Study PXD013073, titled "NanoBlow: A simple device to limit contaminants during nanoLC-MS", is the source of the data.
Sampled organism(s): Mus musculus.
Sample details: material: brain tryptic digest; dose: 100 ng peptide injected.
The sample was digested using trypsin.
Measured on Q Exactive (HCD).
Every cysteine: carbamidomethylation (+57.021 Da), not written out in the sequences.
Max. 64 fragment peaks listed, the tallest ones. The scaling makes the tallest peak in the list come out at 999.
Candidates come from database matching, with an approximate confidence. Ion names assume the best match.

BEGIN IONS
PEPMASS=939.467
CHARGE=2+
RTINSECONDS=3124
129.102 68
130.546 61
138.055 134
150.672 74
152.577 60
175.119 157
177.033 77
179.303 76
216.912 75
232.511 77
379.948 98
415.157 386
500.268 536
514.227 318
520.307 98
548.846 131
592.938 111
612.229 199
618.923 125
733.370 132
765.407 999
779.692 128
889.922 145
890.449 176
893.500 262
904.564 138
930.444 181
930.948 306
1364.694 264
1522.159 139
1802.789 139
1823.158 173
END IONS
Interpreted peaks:
  175.119 y1 +R
  500.268 y4 +PPM
  765.407 y7 +PPA
  893.500 y8 +K
  1364.694 y12
  415.157 b4
  514.227 b5 +V
  612.229 b6-NH3
  930.444 p-H2O^2
  930.948 p-NH3^2
Best candidate: (+42.01)-SNNGVDIQDKPPAPPMR [0.90]
Molecular formula: C79H128N24O27S
Theoretical neutral mass: 1876.9101 Da
Bonds covered: 6 of 16
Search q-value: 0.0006
From protein: Serine/threonine-protein kinase PAK 1 (Pak1, O88643)
Organism: Mus musculus
Residues whose order the peaks leave open: S1-G4, D6-D9, P11-A13, P14-M16